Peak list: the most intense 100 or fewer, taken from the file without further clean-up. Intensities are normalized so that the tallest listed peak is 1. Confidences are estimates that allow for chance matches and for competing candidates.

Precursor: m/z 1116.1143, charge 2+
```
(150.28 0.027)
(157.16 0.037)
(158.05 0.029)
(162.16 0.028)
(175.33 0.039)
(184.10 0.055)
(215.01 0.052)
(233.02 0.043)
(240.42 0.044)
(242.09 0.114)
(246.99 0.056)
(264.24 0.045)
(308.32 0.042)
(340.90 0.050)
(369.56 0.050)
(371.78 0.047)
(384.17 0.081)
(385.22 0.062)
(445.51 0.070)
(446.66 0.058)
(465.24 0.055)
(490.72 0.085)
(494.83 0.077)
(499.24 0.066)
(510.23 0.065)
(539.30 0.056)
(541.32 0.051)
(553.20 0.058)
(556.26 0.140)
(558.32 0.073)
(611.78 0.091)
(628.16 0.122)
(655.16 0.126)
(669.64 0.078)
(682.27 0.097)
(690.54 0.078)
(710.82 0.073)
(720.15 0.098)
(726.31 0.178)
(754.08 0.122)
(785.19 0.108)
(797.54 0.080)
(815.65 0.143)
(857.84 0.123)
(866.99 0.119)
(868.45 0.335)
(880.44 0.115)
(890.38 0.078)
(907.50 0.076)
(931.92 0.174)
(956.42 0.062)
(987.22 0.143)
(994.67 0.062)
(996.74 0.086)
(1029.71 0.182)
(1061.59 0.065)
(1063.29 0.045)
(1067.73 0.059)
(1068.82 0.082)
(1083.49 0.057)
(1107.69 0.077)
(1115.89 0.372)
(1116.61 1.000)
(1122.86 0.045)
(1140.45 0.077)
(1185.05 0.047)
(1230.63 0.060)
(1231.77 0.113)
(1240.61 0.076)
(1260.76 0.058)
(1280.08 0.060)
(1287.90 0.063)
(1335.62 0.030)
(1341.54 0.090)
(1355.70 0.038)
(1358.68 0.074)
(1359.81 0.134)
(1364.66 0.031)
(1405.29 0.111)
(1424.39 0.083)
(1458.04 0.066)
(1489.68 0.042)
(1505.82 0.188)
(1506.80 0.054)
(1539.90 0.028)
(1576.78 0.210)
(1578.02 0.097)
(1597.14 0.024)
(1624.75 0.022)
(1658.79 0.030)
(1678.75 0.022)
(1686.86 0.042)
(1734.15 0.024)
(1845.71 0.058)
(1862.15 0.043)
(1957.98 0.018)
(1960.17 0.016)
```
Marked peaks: y(8) 868.45; y(14) 1576.78; y(13) 1505.82; b(7) 726.31; y(17)++ 931.92; b(5) 556.26; b(6) 655.16; y(16)++ 866.99; b(2) 242.09; b(12)++ 682.27; y(12) 1358.68; b(4) 499.24; y(11) 1230.63; y(10) 1067.73; b(5)-NH3 539.30; y(13) M+1 1506.80; b(15) 1686.86; a(12) 1335.62; b(18) 1957.98
Peptide: [+57.0215]-ALQEGVAFQYAKPLLAAEVR (prob. 70%)
Precursor neutral mass: 2230.214 Da

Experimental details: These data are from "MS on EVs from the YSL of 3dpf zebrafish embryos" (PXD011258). The sample under study is from Danio rerio. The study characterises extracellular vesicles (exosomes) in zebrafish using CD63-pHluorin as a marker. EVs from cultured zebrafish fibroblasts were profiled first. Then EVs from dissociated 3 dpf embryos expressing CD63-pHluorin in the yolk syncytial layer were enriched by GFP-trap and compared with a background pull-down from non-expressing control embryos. Conditions of this sample: material: extracellular vesicles. The peptides result from digestion with trypsin. Precursors were fragmented using HCD; instrument: LTQ Orbitrap. Fragment masses are of low resolution, good to about 0.5 m/z.